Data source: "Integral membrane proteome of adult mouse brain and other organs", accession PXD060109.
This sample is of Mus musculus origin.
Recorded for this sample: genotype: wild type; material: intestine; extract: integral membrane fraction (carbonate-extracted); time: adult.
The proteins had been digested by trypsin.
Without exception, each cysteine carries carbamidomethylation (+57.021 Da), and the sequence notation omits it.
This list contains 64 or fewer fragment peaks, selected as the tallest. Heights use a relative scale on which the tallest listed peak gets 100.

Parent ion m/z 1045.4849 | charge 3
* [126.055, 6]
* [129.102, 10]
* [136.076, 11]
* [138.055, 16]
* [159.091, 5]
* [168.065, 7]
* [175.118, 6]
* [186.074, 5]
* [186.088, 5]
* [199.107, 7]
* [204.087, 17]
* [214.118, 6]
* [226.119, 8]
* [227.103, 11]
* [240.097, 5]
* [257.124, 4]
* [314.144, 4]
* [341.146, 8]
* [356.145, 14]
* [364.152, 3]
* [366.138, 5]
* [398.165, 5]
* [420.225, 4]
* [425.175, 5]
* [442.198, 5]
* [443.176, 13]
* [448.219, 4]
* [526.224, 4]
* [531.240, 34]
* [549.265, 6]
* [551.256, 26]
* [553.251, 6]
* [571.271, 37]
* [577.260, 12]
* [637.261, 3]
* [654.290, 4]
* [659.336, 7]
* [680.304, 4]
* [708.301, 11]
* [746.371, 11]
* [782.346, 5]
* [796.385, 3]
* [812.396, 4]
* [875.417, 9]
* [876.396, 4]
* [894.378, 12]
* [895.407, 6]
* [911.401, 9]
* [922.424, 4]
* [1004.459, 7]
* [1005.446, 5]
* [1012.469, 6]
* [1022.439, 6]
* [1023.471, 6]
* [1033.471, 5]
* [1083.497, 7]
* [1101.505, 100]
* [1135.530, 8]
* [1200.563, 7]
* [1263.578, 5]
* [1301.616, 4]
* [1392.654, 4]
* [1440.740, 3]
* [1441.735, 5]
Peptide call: GGVYAEMWQLQQQGQETVPEESKPQDTA
Probability: 99%
Competing matches: none
Modifications: none; Mass error: +1.0 ppm; Cleavages seen: 16 of 27; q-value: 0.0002; Organism: Mus musculus
Explained peaks:
136.08 → imm Y
159.09 → imm W
186.09 → internal QG
199.11 → internal PE-CO
214.12 → b(3)+
226.12 → internal PQ
227.10 → internal PE
257.12 → internal QQ
314.14 → internal QQG
341.15 → internal PQD
356.15 → internal PEE
364.15 → internal YAE
420.23 → a(5)+
443.18 → internal PEES
448.22 → b(5)+
531.24 → y(5)+
549.27 → a(6)+
551.26 → y(10)++
571.27 → internal PEESK
577.26 → b(6)+
659.34 → y(6)+
680.30 → a(7)+
708.30 → b(7)+
746.37 → y(7)+
875.42 → y(8)+
894.38 → b(8)+
1004.46 → y(9)+
1022.44 → b(9)+
1083.50 → y(10)-H2O+
1101.51 → y(10)+
1135.53 → b(10)+
1200.56 → y(11)+
1263.58 → b(11)+
1301.62 → y(12)+